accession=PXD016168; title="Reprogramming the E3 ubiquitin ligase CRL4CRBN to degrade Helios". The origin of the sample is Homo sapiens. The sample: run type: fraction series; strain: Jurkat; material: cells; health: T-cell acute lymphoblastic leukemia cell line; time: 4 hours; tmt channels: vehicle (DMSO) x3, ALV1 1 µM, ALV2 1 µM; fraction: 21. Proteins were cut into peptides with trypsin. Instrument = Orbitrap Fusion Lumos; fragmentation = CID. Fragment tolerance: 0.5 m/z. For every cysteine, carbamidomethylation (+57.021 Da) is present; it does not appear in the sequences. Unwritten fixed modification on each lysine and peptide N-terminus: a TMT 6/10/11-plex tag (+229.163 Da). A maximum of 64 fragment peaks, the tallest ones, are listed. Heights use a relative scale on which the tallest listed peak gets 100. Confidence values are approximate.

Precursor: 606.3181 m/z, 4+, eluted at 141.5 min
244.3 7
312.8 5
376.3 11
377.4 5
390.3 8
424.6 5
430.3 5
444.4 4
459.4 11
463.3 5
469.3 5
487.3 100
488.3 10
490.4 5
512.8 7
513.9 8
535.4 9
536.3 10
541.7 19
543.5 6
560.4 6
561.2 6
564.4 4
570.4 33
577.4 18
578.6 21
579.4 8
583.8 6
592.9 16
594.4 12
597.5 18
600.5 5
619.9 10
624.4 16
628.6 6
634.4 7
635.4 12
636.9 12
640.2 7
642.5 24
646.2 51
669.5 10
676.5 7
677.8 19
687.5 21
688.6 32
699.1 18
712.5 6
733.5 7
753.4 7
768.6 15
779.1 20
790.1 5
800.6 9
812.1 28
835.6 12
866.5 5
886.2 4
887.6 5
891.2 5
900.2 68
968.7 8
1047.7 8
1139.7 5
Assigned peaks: 390.3 -> y4 | 487.3 -> y5 | 244.3 -> y5^2+ | 624.4 -> y6 | 312.8 -> y6^2+ | 753.4 -> y7 | 866.5 -> y8 | 513.9 -> y9^2+ | 1139.7 -> y10 | 570.4 -> y10^2+ | 619.9 -> y11^2+ | 688.6 -> y12^2+ | 459.4 -> y12^3+ | 768.6 -> y13^2+ | 812.1 -> y14^2+ | 541.7 -> y14^3+ | 430.3 -> b2 | 543.5 -> b3 | 600.5 -> b4 | 687.5 -> b5 | 800.6 -> b6 | 887.6 -> b7 | 1047.7 -> b8 | 592.9 -> b9^2+ | 642.5 -> b10^2+ | 699.1 -> b11^2+ | 779.1 -> b12^2+ | 835.6 -> b13^2+ | 900.2 -> b14^2+ | 968.7 -> b15^2+ | 646.2 -> b15^3+ | 469.3 -> y5-H2O | 669.5 -> b5-H2O | 488.3 -> y5 isotope
Possible sequences:
1. SLLGSISCHVLCLEHPGSAR, 0.99
Modifications: only the fixed ones; Molecular formula: C100[13C]4H173N30[15N]O31S2; Matched intensity: 70%; Bonds covered: 15 of 19; From protein: Protein mono-ADP-ribosyltransferase PARP10 (PARP10, Q53GL7); Protein positions: 503-522; Species: Homo sapiens; Observed mass: 2421.243 Da